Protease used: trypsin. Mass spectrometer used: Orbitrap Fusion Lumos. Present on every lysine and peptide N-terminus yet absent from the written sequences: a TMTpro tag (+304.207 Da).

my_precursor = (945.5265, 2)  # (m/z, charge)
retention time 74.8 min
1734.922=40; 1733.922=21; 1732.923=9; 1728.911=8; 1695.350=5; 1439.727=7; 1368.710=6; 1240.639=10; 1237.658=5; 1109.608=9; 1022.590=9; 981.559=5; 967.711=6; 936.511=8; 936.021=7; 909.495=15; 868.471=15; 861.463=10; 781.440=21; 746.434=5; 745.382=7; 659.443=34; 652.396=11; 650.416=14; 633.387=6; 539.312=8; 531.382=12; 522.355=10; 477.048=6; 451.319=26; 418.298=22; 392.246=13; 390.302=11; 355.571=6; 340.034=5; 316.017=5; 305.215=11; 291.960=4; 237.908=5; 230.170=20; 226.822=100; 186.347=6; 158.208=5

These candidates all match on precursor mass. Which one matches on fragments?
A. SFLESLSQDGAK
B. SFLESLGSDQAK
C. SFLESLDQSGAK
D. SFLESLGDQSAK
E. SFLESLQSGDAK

Choice B, SFLESLGSDQAK.

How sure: 0.99
Peaks accounted for:
- y1, 451.319
- y2, 522.355
- y3, 650.416
- y6, 909.495
- y7, 1022.590
- y8, 1109.608
- b1, 392.246
- b2, 539.312
- b3, 652.396
- b4, 781.440
- b5, 868.471
- b6, 981.559
- b9, 1240.639
- b10, 1368.710
- b11, 1439.727
- y3-NH3, 633.387
- precursor-H2O 2+, 936.511
- cleaved tag, 305.215